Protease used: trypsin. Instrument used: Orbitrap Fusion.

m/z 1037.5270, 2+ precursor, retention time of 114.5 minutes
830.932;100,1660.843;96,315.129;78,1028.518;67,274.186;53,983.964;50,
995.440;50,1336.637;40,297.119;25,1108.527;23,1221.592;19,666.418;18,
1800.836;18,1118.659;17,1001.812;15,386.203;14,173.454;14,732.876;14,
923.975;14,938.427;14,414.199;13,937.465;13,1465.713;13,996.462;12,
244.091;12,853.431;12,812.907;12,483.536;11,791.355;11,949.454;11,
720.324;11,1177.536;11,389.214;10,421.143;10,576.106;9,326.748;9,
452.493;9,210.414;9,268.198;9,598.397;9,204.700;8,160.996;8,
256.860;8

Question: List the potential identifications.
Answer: ENAVPVKDLLGFASEDDVR (prob. 99%)

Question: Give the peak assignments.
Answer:
ion	m/z
y2	274.186
y3	389.214
y6	720.324
y7	791.355
y8	938.427
y9	995.440
y10	1108.527
y11	1221.592
y12	1336.637
y13 2+	732.876
y15	1660.843
y15 2+	830.932
b2	244.091
b3	315.129
b4	414.199
b8	853.431
b17	1800.836
b3-H2O	297.119
a4	386.203
p-H2O 2+	1028.518
int. PVKDLL	666.418

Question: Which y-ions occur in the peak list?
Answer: y2, y3, y6, y7, y8, y9, y10, y11, y12, y13 and y15.

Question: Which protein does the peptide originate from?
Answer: DUF5105 domain-containing protein (WMQ36_17705, A0ABV1D9X3, Enterocloster hominis), residues 47 to 65.

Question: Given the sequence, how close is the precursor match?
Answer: By calculation the m/z is 1037.5262, which means an error of +0.8 ppm.